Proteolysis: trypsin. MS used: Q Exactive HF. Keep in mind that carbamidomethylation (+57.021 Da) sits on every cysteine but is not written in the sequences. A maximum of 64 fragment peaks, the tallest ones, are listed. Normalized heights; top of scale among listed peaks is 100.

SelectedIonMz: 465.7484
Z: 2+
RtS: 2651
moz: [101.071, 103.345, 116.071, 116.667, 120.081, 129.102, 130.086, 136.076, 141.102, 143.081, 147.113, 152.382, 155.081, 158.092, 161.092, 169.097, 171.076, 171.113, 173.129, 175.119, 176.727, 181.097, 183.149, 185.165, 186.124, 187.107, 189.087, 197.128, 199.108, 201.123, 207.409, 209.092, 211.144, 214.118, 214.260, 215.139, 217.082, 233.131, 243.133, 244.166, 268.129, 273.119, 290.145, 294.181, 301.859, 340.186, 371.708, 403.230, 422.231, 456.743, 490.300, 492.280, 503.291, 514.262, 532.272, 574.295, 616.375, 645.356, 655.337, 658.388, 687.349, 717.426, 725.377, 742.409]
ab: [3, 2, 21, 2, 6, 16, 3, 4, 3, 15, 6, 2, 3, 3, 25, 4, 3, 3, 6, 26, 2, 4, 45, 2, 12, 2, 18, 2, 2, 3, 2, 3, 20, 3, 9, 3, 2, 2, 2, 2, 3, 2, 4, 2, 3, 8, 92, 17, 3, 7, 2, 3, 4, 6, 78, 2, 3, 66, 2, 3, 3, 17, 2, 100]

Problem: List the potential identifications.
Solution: STPLEIDR [firm]

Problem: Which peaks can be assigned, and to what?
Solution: 175.119 is y1 | 290.145 is y2 | 403.230 is y3 | 532.272 is y4 | 645.356 is y5 | 742.409 is y6 | 371.708 is y6++ | 422.231 is y7++ | 189.087 is b2 | 158.092 is y1-NH3 | 273.119 is y2-NH3 | 514.262 is y4-H2O | 725.377 is y6-NH3 | 171.076 is b2-H2O | 268.129 is b3-H2O | 161.092 is a2 | 456.743 is p-H2O++ | 171.113 is internal TP-CO | 181.097 is internal TP-H2O | 183.149 is internal PL-CO | 199.108 is internal TP | 211.144 is internal PL | 215.139 is internal LE-CO | 243.133 is internal LE | 340.186 is internal PLE

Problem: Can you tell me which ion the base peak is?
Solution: m/z 742.409 is identified as y6, representing the last 6 residues (PLEIDR), charge 1+.

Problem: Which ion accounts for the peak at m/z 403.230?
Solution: The peak at m/z 403.230 is assigned to y3, which represents the last 3 residues (IDR), charge 1+.

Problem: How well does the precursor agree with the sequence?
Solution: Error +0.5 ppm vs. calculated m/z 465.7482.